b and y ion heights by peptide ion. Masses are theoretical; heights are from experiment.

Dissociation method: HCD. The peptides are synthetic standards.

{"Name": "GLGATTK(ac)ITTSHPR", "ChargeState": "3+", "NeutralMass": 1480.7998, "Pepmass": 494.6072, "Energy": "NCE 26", "Mz": [171.113, 228.134, 272.172, 299.171, 349.683, 400.219, 406.225, 409.231, 491.277, 496.263, 501.267, 541.801, 592.325, 597.310, 627.844, 656.354, 698.358, 811.442, 981.548, 1082.595], "ab": [18.0, 10.0, 13.0, 4.0, 2.0, 1.0, 2.0, 5.0, 9.0, 7.0, 3.0, 15.0, 31.0, 9.0, 8.0, 100.0, 26.0, 18.0, 5.0, 2.0], "assignment": ["b2", "b3", "y2", "b4", "y6++", "b5", "y7++", "y3", "y8++", "y4", "b6", "y9++", "y10++", "y5", "y11++", "y12++", "y6", "y7", "y8", "y9"]}

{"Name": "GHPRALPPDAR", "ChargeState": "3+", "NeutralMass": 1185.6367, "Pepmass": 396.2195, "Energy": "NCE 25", "Mz": [175.119, 195.088, 246.156, 260.143, 278.148, 316.685, 361.183, 365.211, 448.242, 458.236, 471.251, 496.785, 519.279, 555.289, 632.363, 739.410], "ab": [2.0, 37.0, 39.0, 2.0, 15.0, 14.0, 2.0, 8.0, 2.0, 15.0, 5.0, 100.0, 2.0, 14.0, 16.0, 2.0], "assignment": ["y1", "b2", "y2", "b5++", "y5++", "b6++", "y3", "b7++", "b4", "y4", "b9++", "y9++", "b5", "y5", "b6", "y7"]}

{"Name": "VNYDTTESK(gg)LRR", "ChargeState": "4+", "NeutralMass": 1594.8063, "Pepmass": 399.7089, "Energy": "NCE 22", "Mz": [175.119, 214.119, 335.193, 343.725, 368.876, 377.182, 387.241, 451.762, 461.572, 492.209, 499.587, 502.286, 552.810, 593.257, 610.323, 691.855], "ab": [2.0, 12.0, 6.0, 2.0, 2.0, 4.0, 43.0, 100.0, 5.0, 8.0, 2.0, 44.0, 18.0, 5.0, 25.0, 3.0], "assignment": ["y1", "b2", "y7+++", "y4++", "y8+++", "b3", "y5++", "y6++", "y10+++", "b4", "y11+++", "y7++", "y8++", "b5", "y9++", "y10++"]}

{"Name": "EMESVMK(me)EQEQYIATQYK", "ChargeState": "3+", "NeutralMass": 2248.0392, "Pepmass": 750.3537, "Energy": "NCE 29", "Mz": [147.113, 261.090, 310.176, 362.205, 390.133, 438.235, 539.282, 576.233, 610.320, 618.268, 682.297, 723.404, 763.829, 771.894, 837.414, 886.467, 886.948, 930.464, 978.427, 994.985, 1014.525, 1060.506, 1106.486, 1143.568, 1235.528, 1271.627, 1363.587, 1400.669], "ab": [3.0, 21.0, 15.0, 2.0, 6.0, 7.0, 27.0, 1.0, 63.0, 3.0, 6.0, 57.0, 6.0, 22.0, 91.0, 50.0, 33.0, 84.0, 6.0, 100.0, 16.0, 4.0, 6.0, 9.0, 7.0, 2.0, 3.0, 2.0], "assignment": ["y1", "b2", "y2", "y6++", "b3", "y3", "y4", "b5", "y5", "b10++", "b11++", "y6", "b12++", "y12++", "y13++", "y7", "y14++", "y15++", "b8", "y16++", "y8", "y17++", "b9", "y9", "b10", "y10", "b11", "y11"]}

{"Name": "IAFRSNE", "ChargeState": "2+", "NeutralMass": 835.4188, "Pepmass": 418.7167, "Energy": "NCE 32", "Mz": [148.060, 185.128, 349.135, 488.298, 505.237, 652.305, 689.373, 723.342], "ab": [3.0, 9.0, 2.0, 1.0, 7.0, 68.0, 3.0, 100.0], "assignment": ["y1", "b2", "y3", "b4", "y4", "y5", "b6", "y6"]}

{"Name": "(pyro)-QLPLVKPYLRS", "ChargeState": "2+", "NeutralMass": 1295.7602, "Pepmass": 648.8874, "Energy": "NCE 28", "Mz": [262.151, 322.176, 375.235, 382.227, 431.761, 435.260, 488.303, 534.329, 536.829, 538.298, 596.366, 635.351, 763.446, 862.515, 975.599, 1072.651], "ab": [2.0, 32.0, 1.0, 7.0, 3.0, 45.0, 1.0, 14.0, 63.0, 2.0, 7.0, 100.0, 51.0, 16.0, 5.0, 2.0], "assignment": ["y2", "b3", "y3", "y6++", "y7++", "b4", "y8++", "b5", "y9++", "y4", "b10++", "y5", "y6", "y7", "y8", "y9"]}

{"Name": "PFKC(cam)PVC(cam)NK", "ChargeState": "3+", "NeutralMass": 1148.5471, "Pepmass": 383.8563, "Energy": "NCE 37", "Mz": [147.113, 187.115, 245.128, 261.156, 267.131, 309.157, 315.657, 373.223, 421.186, 520.255, 533.254, 617.308, 777.338], "ab": [27.0, 2.0, 22.0, 40.0, 12.0, 5.0, 7.0, 12.0, 100.0, 26.0, 19.0, 43.0, 14.0], "assignment": ["y1", "b3++", "b2", "y2", "b4++", "y5++", "b5++", "b3", "y3", "y4", "b4", "y5", "y6"]}

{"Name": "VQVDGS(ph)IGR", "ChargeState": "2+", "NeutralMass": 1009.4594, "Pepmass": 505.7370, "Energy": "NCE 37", "Mz": [175.119, 228.134, 232.140, 345.224, 684.271, 783.340], "ab": [69.0, 100.0, 38.0, 23.0, 9.0, 11.0], "assignment": ["y1", "b2", "y2", "y3", "y6", "y7"]}

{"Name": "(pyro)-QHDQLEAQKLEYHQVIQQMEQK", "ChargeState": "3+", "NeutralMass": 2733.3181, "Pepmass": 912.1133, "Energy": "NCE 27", "Mz": [147.113, 249.098, 275.171, 364.125, 404.214, 492.184, 535.254, 605.268, 634.824, 652.318, 663.313, 716.356, 734.310, 780.877, 791.372, 802.379, 805.348, 837.419, 866.408, 901.467, 904.456, 915.942, 933.406, 965.496, 972.484, 1001.015, 1003.524, 1036.513, 1061.501, 1065.536, 1100.543, 1122.078, 1131.583, 1166.063, 1174.585, 1186.107, 1230.584, 1243.621, 1268.642, 1294.614, 1303.628, 1431.705, 1466.691, 1560.748, 1603.750], "ab": [22.0, 49.0, 33.0, 57.0, 12.0, 100.0, 18.0, 47.0, 37.0, 8.0, 18.0, 30.0, 43.0, 14.0, 33.0, 37.0, 18.0, 17.0, 59.0, 27.0, 55.0, 54.0, 19.0, 13.0, 30.0, 54.0, 51.0, 24.0, 9.0, 71.0, 20.0, 37.0, 40.0, 6.0, 8.0, 10.0, 29.0, 18.0, 12.0, 10.0, 22.0, 6.0, 11.0, 8.0, 4.0], "assignment": ["y1", "b2", "y2", "b3", "y3", "b4", "y4", "b5", "y10++", "b11++", "y5", "y11++", "b6", "y12++", "y6", "b13++", "b7", "y13++", "b14++", "y14++", "y7", "b15++", "b8", "y15++", "b16++", "y16++", "y8", "b17++", "b9", "y17++", "b18++", "y18++", "y9", "b19++", "b10", "y19++", "b20++", "y20++", "y10", "b21++", "b11", "y11", "b12", "y12", "b13"]}